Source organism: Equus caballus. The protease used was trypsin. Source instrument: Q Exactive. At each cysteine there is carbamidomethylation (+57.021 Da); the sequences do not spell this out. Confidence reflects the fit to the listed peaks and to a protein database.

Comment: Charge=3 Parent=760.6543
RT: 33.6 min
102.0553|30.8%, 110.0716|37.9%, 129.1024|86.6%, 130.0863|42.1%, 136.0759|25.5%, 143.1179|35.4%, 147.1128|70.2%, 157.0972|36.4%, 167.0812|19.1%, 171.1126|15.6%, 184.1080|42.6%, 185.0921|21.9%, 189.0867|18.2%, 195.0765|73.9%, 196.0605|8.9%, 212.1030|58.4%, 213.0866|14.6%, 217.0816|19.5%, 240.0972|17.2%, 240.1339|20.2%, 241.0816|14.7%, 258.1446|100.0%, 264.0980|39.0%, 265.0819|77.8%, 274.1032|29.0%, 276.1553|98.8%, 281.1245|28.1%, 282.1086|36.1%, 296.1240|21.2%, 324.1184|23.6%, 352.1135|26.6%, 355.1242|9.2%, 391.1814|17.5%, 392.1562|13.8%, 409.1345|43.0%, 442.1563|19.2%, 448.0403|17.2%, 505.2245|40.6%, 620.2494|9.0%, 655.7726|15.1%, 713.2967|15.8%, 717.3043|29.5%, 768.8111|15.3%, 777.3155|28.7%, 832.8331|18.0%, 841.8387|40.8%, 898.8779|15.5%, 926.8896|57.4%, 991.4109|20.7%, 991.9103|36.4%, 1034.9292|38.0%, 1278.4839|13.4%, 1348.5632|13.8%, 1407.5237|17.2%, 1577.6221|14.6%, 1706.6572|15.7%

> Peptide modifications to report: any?
None.

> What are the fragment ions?
y(1) +K (147.1128); y(2) +E (276.1553); y(3) +D (391.1814); y(4) +N (505.2245); y(5) +D (620.2494); y(6) +P (717.3043); y(10)^2+ (655.7726); y(12)^2+ +EN (777.3155); y(13)^2+ +E (841.8387); y(15)^2+ +GL (926.8896); y(16)^2+ +E (991.4109); y(17)^2+ +S (1034.9292); b(2) +NP (212.1030); y(1)-H2O (129.1024); y(1)-NH3 (130.0863); y(2)-H2O (258.1446); y(12)-NH3^2+ (768.8111); y(13)-H2O^2+ (832.8331); b(2)-NH3 (195.0765); b(3)-H2O (281.1245); b(3)-NH3 (282.1086); a(2) (184.1080); internal GL-CO (143.1179); internal PS-CO (157.0972); internal PS-H2O (167.0812); internal GL (171.1126); internal PS (185.0921); internal SE-CO (189.0867); internal PD (213.0866); internal SE (217.0816); internal SEG (274.1032); internal PDND (442.1563); Imm-E (102.0553); Imm-Y (136.0759); y(16)^2+ iso1 (991.9103)

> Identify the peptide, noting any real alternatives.
NPSEGLEENYCRNPDNDEK - 99%

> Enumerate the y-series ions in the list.
y1, y2, y3, y4, y5, y6, y10, y12, y13, y15, y16 and y17.